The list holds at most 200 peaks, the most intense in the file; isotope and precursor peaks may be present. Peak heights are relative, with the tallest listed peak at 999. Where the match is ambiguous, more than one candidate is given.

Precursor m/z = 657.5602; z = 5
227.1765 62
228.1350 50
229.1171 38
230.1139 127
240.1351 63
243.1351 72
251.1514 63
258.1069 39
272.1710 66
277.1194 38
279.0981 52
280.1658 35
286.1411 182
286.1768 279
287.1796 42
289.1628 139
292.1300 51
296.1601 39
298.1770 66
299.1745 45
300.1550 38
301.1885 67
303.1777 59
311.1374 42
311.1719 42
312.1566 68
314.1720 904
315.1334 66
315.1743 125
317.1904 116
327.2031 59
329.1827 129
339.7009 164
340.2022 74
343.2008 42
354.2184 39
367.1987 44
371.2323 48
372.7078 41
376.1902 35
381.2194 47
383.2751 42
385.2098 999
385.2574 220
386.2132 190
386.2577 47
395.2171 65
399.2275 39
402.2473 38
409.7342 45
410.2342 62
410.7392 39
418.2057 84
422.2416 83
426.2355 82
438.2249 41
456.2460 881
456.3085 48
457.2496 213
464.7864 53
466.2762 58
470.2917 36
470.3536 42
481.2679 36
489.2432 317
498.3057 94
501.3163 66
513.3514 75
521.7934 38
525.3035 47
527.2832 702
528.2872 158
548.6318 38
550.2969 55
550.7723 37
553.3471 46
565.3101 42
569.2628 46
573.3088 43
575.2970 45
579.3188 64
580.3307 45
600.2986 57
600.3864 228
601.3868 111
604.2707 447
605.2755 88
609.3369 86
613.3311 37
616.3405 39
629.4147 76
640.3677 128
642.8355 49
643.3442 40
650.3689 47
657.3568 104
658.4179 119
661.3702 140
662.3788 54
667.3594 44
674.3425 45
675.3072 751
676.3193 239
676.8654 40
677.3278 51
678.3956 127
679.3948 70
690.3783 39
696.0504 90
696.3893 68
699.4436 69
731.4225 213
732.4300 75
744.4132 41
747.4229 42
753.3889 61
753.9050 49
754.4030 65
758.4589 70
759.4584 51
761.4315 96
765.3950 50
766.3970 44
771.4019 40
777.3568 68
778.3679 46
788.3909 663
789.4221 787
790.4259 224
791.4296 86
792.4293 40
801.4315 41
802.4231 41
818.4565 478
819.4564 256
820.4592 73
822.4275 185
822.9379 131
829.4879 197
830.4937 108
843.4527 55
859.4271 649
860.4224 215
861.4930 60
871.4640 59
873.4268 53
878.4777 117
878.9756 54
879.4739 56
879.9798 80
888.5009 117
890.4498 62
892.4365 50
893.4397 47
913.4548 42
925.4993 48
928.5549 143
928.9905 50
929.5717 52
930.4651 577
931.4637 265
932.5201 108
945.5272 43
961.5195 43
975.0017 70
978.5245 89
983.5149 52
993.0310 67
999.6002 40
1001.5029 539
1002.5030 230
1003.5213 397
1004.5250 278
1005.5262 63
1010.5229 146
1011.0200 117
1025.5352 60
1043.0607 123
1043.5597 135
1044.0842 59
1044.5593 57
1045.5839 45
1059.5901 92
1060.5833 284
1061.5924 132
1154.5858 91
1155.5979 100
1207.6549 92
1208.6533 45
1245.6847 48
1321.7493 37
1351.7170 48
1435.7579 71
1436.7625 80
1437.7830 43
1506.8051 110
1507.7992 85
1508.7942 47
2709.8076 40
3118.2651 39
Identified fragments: b2 at 227.1765 | internal GAV at 228.1350 | internal TGA at 230.1139 | internal PVT-H2O at 280.1658 | internal PVT at 298.1770 | internal ADL at 300.1550 | internal VDP at 312.1566 | internal VTGA at 329.1827 | internal DLF at 376.1902 | b3 at 383.2751 | y3 at 385.2574 | y3 isotope at 386.2577 | b6++ at 395.2171 | y7++ at 409.7342 | internal PVTGA at 426.2355 | y8++ at 466.2762 | b4 at 498.3057 | y4 at 513.3514 | y9-H2O++ at 521.7934 | internal PVTGAV at 525.3035 | y14+++ at 548.6318 | y5 at 600.3864 | y5 isotope at 601.3868 | b5 at 661.3702 | b5 isotope at 662.3788 | y6 at 731.4225 | y6 isotope at 732.4300 | y13++ at 753.9050 | y13++ isotope at 754.4030 | a6 at 761.4315 | b6 at 789.4221 | b6 isotope at 790.4259 | b6 2nd isotope at 791.4296 | b6 3rd isotope at 792.4293 | y7-NH3 at 801.4315 | y7 at 818.4565 | y7 isotope at 819.4564 | y7 2nd isotope at 820.4592 | y14++ at 822.4275 | b7-NH3 at 871.4640 | b7 at 888.5009 | b8 at 1003.5213 | b8 isotope at 1004.5250 | b8 2nd isotope at 1005.5262 | y19++ at 1043.0607 | y19++ isotope at 1043.5597 | y9 at 1060.5833 | y9 isotope at 1061.5924 | y10 at 1207.6549 | y10 isotope at 1208.6533 | y12 at 1435.7579 | y12 isotope at 1436.7625 | y13 at 1506.8051 | y13 isotope at 1507.7992 | y13 2nd isotope at 1508.7942
Interpretation: LLRDYQVDPVTGAVLHADLFEISMSKPIR, secure, 99%
Formula: C148H239N39O43S
Calculated mass: 3282.7435 Da
Precursor error: +6.4 ppm
Backbone bonds with an ion: 19 of 28
Protein match: Large ribosomal subunit protein bL25 (rplY, A0A0K2G7Z5)
Residues: 77-105
Protein's organism: Nitrospira moscoviensis
Measured neutral mass: 3282.765 Da
Peptide ends: one end was not made by the enzyme

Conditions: The sample is from Nitrospira moscoviensis. Cleaved with trypsin. Mass spectrometer used: Q Exactive.